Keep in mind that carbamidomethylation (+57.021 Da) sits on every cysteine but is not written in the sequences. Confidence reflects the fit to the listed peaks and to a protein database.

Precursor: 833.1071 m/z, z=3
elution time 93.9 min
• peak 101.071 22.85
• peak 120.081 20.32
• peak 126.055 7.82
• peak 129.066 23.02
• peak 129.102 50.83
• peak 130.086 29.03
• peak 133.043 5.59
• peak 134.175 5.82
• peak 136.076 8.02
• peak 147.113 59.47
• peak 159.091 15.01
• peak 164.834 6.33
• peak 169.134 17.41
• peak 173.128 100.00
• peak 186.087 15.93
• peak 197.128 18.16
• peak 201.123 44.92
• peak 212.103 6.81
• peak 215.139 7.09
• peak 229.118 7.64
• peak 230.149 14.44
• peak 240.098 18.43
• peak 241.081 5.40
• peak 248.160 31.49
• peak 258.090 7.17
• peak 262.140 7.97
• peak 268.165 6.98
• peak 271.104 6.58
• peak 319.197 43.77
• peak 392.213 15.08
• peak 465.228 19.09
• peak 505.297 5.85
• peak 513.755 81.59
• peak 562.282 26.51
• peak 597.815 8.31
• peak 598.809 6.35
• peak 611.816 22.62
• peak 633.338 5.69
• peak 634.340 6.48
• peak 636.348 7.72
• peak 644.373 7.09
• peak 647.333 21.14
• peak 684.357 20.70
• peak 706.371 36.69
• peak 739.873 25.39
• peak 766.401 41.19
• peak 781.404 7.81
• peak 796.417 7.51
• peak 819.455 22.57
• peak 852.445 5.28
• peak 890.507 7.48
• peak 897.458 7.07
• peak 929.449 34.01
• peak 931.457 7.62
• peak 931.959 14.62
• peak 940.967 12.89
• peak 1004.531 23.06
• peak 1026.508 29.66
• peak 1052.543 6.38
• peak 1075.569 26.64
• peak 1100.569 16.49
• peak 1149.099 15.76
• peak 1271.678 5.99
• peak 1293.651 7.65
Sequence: TVPPCVSRSLEPVAGQLSNSVATK [very strong]
Formula: C106H181N31O36S
Bonds covered: 12 of 23
Protein: Enhancer of mRNA-decapping protein 4 (Edc4, Q3UJB9)
Position in protein: 1055-1078
Taxon: Mus musculus
Neutral mass: 2496.299 Da
Residues whose order the peaks leave open: T1-V2, P4-R8, S9-E11, P12-V13, G15-Q16, S18-N19, S20-V21
Identified fragments: {"101.071": "Q immonium", "129.102": "y1-H2O", "130.086": "y1-NH3", "133.043": "C(cam) immonium", "147.113": "y1", "173.128": "a2", "201.123": "b2", "230.149": "y2-H2O", "248.160": "y2", "268.165": "int(PVA)", "319.197": "y3", "505.297": "y5", "636.348": "y13²⁺", "706.371": "y7", "766.401": "y22³⁺", "819.455": "y8", "897.458": "b8", "1004.531": "y10", "1075.569": "y11", "1100.569": "y21²⁺", "1149.099": "y22²⁺", "1271.678": "y13"}
Probably co-isolated: EQGQNLARQWCNCAFLESSAK [z=3] - y4 392.213, y6 634.340, y7 781.404, y8 852.445

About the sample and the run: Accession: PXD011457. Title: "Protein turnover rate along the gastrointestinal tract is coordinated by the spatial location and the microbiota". This one is from Mus musculus. Conditions of this sample: fraction: SAX fraction pH 11. Digestion protease: trypsin. Method used for fragmentation: HCD.